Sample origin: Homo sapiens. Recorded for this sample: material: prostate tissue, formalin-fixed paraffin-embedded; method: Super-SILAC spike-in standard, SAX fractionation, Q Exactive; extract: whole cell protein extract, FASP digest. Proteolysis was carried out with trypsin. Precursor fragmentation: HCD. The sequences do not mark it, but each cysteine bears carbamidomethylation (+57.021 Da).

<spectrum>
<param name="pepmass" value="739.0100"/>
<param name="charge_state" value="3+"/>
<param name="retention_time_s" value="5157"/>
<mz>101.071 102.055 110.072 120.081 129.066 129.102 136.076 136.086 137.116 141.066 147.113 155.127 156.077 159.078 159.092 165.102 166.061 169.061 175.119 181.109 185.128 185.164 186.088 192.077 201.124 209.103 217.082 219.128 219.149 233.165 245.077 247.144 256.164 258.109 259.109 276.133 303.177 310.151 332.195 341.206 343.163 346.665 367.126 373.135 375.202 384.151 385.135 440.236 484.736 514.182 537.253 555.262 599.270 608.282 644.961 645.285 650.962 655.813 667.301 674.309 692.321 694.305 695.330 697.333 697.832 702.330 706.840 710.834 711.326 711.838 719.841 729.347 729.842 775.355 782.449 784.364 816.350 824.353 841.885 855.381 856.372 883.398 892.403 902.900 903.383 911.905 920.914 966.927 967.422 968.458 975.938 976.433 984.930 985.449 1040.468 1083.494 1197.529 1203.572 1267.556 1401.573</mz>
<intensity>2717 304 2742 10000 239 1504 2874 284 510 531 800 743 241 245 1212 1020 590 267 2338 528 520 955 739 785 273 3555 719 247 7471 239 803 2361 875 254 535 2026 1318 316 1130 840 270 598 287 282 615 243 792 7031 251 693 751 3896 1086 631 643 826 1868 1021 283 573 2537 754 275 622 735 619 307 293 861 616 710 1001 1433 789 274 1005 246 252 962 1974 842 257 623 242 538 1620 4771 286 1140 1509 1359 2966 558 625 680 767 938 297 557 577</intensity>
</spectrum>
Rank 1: VFQGTDEQLNDLYHN[Deamidated]HQR - 99%
Monoisotopic mass: 2214.0090 Da; Mass error: -0.4 ppm; Intensity explained: 67%; Neutral mass: 2214.008 Da
Marked peaks: 175.119 y1 +R; 303.177 y2 +Q; 440.236 y3 +H; 555.262 y4 +N[Deamidated]; 692.321 y5 +H; 346.665 y5^2; 855.381 y6 +Y; 968.458 y7 +L; 484.736 y7^2; 1083.494 y8 +D; 1197.529 y9 +N; 599.270 y9^2; 655.813 y10^2 +L; 719.841 y11^2 +Q; 784.364 y12^2 +E; 841.885 y13^2 +D; 892.403 y14^2 +T; 920.914 y15^2 +G; 984.930 y16^2 +Q; 247.144 b2 +VF; 375.202 b3 +Q; 537.253 y4-H2O; 710.834 y11-H2O^2; 711.326 y11-NH3^2; 775.355 y12-H2O^2; 883.398 y14-H2O^2; 911.905 y15-H2O^2; 975.938 y16-H2O^2; 976.433 y16-NH3^2; 219.149 a2; 186.088 int QG; 217.082 int TD; 245.077 int DE; 258.109 int EQ; 276.133 int FQ; 343.163 int LND; 373.135 int DEQ; 101.071 imm. Q; 102.055 imm. E; 110.072 imm. H; 120.081 imm. F; 136.076 imm. Y